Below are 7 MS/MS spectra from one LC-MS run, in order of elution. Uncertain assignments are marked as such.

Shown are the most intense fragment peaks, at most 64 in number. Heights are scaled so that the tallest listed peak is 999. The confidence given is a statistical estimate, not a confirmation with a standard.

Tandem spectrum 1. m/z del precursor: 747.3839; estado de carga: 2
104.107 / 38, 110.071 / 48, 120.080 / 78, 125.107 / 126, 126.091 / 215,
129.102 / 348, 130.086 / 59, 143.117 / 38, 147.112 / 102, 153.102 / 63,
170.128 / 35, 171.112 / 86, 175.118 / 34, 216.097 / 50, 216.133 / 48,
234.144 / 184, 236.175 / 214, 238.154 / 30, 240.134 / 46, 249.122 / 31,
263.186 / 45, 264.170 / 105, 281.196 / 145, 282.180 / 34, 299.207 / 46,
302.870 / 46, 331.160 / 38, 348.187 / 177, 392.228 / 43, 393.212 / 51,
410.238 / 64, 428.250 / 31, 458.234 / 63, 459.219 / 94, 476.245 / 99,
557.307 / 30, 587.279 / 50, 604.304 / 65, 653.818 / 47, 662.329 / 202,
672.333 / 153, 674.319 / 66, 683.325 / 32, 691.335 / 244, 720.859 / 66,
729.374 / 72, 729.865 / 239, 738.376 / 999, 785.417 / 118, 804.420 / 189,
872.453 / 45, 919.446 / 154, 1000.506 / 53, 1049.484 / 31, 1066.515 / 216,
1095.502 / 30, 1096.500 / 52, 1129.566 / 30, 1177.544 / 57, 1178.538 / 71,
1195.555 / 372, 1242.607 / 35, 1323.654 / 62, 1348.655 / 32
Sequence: [+42.0106]-KKEFDISQQNSK [0.90]
Modified residues: acetylation on the N-terminus
Chemical formula: C64H104N18O23
Theoretical neutral mass: 1492.7522 Da
Measured neutral mass: 1492.753 Da
Assignments: {"147.112": "y1", "234.144": "y2", "348.187": "y3", "476.245": "y4", "604.304": "y5", "691.335": "y6", "804.420": "y7", "919.446": "y8", "1066.515": "y9", "1195.555": "y10", "1323.654": "y11", "662.329": "y11++", "171.112": "b1", "299.207": "b2", "428.250": "b3", "129.102": "y1-H2O", "130.086": "y1-NH3", "216.133": "y2-H2O", "331.160": "y3-NH3", "458.234": "y4-H2O", "459.219": "y4-NH3", "587.279": "y5-NH3", "1049.484": "y9-NH3", "1177.544": "y10-H2O", "1178.538": "y10-NH3", "653.818": "y11-NH3++", "281.196": "b2-H2O", "282.180": "b2-NH3", "410.238": "b3-H2O", "557.307": "b4-H2O", "672.333": "b5-H2O", "785.417": "b6-H2O", "393.212": "b6-H2O++", "872.453": "b7-H2O", "1000.506": "b8-H2O", "1242.607": "b10-H2O", "143.117": "a1", "738.376": "prec-H2O++", "216.097": "int(SQ)", "120.080": "immonium F"}

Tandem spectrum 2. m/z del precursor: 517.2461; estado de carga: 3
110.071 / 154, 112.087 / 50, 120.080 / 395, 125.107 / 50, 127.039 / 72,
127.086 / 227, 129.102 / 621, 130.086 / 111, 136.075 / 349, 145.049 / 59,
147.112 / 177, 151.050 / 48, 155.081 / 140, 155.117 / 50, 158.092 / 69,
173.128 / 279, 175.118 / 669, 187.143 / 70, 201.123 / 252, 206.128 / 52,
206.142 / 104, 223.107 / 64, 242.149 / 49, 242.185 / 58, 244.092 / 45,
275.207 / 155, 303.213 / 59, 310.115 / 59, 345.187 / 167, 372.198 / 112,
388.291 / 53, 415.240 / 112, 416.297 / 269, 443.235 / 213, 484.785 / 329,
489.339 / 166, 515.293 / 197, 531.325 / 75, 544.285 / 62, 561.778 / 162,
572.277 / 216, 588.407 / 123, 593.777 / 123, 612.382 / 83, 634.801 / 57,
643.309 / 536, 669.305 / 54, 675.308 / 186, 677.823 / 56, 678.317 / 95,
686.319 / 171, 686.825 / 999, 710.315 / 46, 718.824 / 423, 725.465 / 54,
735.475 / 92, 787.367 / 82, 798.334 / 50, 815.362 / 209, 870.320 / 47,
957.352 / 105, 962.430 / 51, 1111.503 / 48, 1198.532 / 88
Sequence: LSYTQQM[+15.9949]EDLKR + a sodium ion in place of a proton (+21.982 Da) (site open) [0.90]
Measured neutral mass: 1548.716 Da
Assignments: {"175.118": "y1", "303.213": "y2", "416.297": "y3", "531.325": "y4", "593.777": "y9++", "675.308": "y10++", "718.824": "y11++", "201.123": "b2", "158.092": "y1-NH3", "561.778": "y9-CH4SO++", "643.309": "y10-CH4SO++", "686.825": "y11-CH4SO++", "710.315": "y11-NH3++", "173.128": "a2", "112.087": "immonium R-NH3", "136.075": "immonium Y"}

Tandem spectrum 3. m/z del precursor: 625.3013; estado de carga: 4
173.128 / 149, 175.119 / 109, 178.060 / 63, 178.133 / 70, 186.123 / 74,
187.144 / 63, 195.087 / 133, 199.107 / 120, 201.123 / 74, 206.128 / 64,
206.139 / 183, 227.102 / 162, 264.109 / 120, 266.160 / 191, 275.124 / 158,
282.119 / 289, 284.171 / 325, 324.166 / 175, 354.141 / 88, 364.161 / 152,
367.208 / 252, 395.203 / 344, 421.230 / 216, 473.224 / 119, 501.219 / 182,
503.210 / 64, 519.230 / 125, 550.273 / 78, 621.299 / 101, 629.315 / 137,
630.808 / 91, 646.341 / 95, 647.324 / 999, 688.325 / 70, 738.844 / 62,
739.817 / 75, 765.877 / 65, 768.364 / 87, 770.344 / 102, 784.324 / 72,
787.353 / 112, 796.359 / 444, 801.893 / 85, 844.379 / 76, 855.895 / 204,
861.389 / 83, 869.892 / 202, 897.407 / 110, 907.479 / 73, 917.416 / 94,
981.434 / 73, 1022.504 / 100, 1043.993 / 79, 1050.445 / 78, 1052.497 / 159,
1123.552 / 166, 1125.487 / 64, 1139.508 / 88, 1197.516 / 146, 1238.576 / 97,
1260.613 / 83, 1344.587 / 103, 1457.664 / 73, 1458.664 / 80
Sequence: LSGHPEFEAGNVHTDFIPQ[+0.9840]HHK [0.99]
Modified residues: deamidation on Q19
Chemical formula: C112H160N32O34
Theoretical neutral mass: 2497.1775 Da
Measured neutral mass: 2497.176 Da
Assignments: {"284.171": "y2", "421.230": "y3", "550.273": "y4", "647.324": "y5", "324.166": "y5++", "907.479": "y7", "1022.504": "y8", "1123.552": "y9", "1260.613": "y10", "630.808": "y10++", "765.877": "y13++", "1052.497": "y18++", "201.123": "b2", "395.203": "b4", "621.299": "b6", "768.364": "b7", "897.407": "b8", "1139.508": "b11", "1238.576": "b12", "688.325": "b13++", "738.844": "b14++", "796.359": "b15++", "869.892": "b16++", "266.160": "y2-H2O", "1043.993": "y18-NH3++", "1458.664": "b14-H2O", "787.353": "b15-H2O++", "173.128": "a2", "367.208": "a4", "195.087": "int(GH)", "199.107": "int(PE-CO)", "227.102": "int(PE)", "264.109": "int(SGH-H2O)", "275.124": "int(HH)", "282.119": "int(SGH)", "354.141": "int(HTD)", "364.161": "int(HPE)", "501.219": "int(PQ[+0.9840]HH)", "503.210": "int(PEFE)"}

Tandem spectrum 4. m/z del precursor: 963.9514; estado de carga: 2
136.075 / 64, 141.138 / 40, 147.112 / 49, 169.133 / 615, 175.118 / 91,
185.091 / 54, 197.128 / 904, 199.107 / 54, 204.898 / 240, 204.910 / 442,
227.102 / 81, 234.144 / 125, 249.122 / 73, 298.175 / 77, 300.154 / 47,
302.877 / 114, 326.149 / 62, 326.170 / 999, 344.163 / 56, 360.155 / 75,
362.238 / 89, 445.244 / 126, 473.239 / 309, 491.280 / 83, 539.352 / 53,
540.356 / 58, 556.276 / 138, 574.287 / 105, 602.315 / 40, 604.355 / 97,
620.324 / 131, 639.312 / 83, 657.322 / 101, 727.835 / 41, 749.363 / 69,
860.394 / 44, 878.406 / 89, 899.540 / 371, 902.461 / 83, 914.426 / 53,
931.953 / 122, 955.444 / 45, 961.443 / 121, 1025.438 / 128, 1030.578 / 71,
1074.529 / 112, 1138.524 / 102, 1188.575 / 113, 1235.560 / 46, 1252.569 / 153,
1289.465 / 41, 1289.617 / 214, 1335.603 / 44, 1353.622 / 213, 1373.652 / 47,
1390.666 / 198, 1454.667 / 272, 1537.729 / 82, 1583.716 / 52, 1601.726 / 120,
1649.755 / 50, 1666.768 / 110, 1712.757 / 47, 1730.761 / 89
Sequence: [+26.0157]-VAEFTTNLM[+15.9949]EEEEKSK [0.80]
Measured neutral mass: 1925.888 Da
Assignments: {"147.112": "y1", "234.144": "y2", "362.238": "y3", "491.280": "y4", "620.324": "y5", "749.363": "y6", "878.406": "y7", "1025.438": "y8", "1138.524": "y9", "1252.569": "y10", "1353.622": "y11", "1454.667": "y12", "727.835": "y12++", "1601.726": "y13", "1730.761": "y14", "197.128": "b2", "326.170": "b3", "473.239": "b4", "574.287": "b5", "902.461": "b8", "602.315": "y5-H2O", "860.394": "y7-H2O", "961.443": "y8-CH4SO", "1074.529": "y9-CH4SO", "1188.575": "y10-CH4SO", "1289.617": "y11-CH4SO", "1335.603": "y11-H2O", "1390.666": "y12-CH4SO", "1537.729": "y13-CH4SO", "1583.716": "y13-H2O", "1666.768": "y14-CH4SO", "1712.757": "y14-H2O", "556.276": "b5-H2O", "657.322": "b6-H2O", "169.133": "a2", "298.175": "a3", "445.244": "a4", "931.953": "prec-CH4SO++", "955.444": "prec-NH3++", "249.122": "int(FT)"}

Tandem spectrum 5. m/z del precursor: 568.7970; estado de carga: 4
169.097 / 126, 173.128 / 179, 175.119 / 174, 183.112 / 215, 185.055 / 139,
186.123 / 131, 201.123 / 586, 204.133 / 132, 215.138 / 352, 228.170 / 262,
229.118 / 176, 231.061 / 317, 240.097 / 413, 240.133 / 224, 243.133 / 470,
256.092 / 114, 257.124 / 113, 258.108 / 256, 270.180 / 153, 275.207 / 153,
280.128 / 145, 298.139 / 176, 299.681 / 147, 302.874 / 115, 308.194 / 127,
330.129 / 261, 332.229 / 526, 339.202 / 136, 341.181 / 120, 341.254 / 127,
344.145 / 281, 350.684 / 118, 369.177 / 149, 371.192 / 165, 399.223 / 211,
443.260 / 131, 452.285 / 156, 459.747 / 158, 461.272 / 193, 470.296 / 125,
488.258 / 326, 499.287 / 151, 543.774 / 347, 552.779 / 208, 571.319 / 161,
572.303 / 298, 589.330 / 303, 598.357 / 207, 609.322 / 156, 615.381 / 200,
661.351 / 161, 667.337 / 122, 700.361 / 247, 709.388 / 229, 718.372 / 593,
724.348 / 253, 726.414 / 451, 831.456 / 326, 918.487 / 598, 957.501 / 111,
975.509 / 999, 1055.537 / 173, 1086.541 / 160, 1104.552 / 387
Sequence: VKLEQQVDDLEGSLEQEKK[+57.0215] [0.40]; alternatively VKLEQQVDDLEGSLEQEK[+57.0215]K [0.35]
Measured neutral mass: 2271.159 Da
Assignments (best match): {"204.133": "y1", "332.229": "y2", "461.272": "y3", "589.330": "y4", "718.372": "y5", "831.456": "y6", "918.487": "y7", "459.747": "y7++", "975.509": "y8", "488.258": "y8++", "1104.552": "y9", "552.779": "y9++", "609.322": "y10++", "724.348": "y12++", "228.170": "b2", "341.254": "b3", "470.296": "b4", "598.357": "b5", "299.681": "b5++", "726.414": "b6", "1055.537": "b9", "186.123": "y1-H2O", "443.260": "y3-H2O", "571.319": "y4-H2O", "572.303": "y4-NH3", "700.361": "y5-H2O", "350.684": "y5-H2O++", "957.501": "y8-H2O", "1086.541": "y9-H2O", "543.774": "y9-H2O++", "452.285": "b4-H2O", "709.388": "b6-NH3", "173.128": "int(SL-CO)", "183.112": "int(SL-H2O)", "201.123": "int(SL)", "215.138": "int(LE-CO)", "229.118": "int(DL)", "231.061": "int(DD)", "240.097": "int(EQ-H2O)", "243.133": "int(LE)", "257.124": "int(QQ)", "258.108": "int(EQ)", "330.129": "int(VDD)", "344.145": "int(DDL)", "371.192": "int(LEQ)", "499.287": "int(KLEQ)"}

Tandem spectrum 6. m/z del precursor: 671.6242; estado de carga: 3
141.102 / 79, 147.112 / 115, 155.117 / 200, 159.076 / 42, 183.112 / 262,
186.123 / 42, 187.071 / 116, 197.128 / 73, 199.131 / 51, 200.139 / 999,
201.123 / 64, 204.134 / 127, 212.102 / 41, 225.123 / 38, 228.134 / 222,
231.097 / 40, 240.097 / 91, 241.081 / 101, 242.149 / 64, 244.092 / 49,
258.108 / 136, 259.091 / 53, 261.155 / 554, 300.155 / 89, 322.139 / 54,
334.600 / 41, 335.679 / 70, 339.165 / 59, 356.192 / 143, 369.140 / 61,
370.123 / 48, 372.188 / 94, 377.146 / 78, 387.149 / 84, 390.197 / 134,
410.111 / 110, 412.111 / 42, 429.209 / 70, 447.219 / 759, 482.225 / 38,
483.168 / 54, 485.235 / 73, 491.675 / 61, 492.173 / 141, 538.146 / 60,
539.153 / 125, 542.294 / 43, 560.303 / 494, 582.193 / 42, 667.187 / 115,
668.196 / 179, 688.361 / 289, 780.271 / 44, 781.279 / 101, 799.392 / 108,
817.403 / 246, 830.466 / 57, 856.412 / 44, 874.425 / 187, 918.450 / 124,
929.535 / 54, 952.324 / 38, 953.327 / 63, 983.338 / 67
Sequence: NLQEEISDLTEQLGEGGK + an iron(III) ion in place of three protons (+52.911 Da) (site open) [0.90]
Measured neutral mass: 2011.851 Da
Assignments: {"147.112": "y1", "204.134": "y2", "261.155": "y3", "390.197": "y4", "447.219": "y5", "560.303": "y6", "688.361": "y7", "817.403": "y8", "918.450": "y9", "228.134": "b2", "356.192": "b3", "485.235": "b4", "667.187": "b5", "780.271": "b6", "186.123": "y2-H2O", "372.188": "y4-H2O", "429.209": "y5-H2O", "542.294": "y6-H2O", "335.679": "y7-H2O++", "799.392": "y8-H2O", "339.165": "b3-NH3", "200.139": "a2", "159.076": "int(GE-CO)", "183.112": "int(IS-H2O)", "187.071": "int(GE)", "201.123": "int(IS)", "231.097": "int(TE)", "240.097": "int(QE-H2O)", "242.149": "int(LQ)", "244.092": "int(GEG)", "258.108": "int(QE)", "300.155": "int(LGE)"}

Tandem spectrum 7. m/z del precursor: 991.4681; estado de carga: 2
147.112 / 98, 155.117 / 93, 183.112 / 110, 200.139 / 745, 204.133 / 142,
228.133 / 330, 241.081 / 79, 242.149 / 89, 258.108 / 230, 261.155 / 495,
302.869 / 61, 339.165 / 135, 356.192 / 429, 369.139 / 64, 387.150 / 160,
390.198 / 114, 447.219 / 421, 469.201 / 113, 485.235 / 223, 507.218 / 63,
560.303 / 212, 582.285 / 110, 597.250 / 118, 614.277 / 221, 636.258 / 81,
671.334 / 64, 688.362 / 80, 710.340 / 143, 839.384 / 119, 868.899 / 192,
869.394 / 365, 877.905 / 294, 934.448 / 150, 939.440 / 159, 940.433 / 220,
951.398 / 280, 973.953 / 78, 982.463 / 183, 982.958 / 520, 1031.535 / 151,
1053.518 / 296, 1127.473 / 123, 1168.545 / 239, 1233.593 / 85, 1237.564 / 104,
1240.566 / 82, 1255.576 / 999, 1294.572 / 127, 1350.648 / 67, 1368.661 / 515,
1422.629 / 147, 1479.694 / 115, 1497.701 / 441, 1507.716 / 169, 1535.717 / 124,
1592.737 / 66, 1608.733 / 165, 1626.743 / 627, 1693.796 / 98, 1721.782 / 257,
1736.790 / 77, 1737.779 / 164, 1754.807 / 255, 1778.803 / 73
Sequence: NLQEEISDLTEQLGEGGK, carrying a sodium ion in place of a proton (+21.982 Da) at an undetermined site [0.90]
Measured neutral mass: 1980.922 Da
Assignments: {"147.112": "y1", "204.133": "y2", "261.155": "y3", "390.198": "y4", "447.219": "y5", "560.303": "y6", "688.362": "y7", "1031.535": "y10", "1168.545": "y11", "1255.576": "y12", "1368.661": "y13", "1497.701": "y14", "1626.743": "y15", "1754.807": "y16", "877.905": "y16++", "934.448": "y17++", "228.133": "b2", "356.192": "b3", "485.235": "b4", "614.277": "b5", "951.398": "b8", "1294.572": "b11", "1422.629": "b12", "1535.717": "b13", "1592.737": "b14", "1721.782": "b15", "1778.803": "b16", "671.334": "y7-NH3", "1237.564": "y12-H2O", "1350.648": "y13-H2O", "1479.694": "y14-H2O", "1608.733": "y15-H2O", "1736.790": "y16-H2O", "1737.779": "y16-NH3", "868.899": "y16-H2O++", "869.394": "y16-NH3++", "339.165": "b3-NH3", "597.250": "b5-NH3", "710.340": "b6-NH3", "200.139": "a2", "1507.716": "a13", "1693.796": "a15", "982.463": "prec-H2O++", "982.958": "prec-NH3++", "242.149": "int(LQ)", "258.108": "int(QE)", "369.139": "int(QEE-H2O)", "387.150": "int(QEE)"}

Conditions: Source organism: Mus musculus. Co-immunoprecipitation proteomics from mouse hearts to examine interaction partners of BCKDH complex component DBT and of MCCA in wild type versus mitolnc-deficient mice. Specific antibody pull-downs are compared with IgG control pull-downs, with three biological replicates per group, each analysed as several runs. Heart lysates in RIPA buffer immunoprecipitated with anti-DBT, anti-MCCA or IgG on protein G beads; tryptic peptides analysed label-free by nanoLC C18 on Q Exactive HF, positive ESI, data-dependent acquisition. Sample details: genotype: wild type; treatment: anti-MCCA antibody pull-down. Digestion: trypsin. Fragmented by HCD.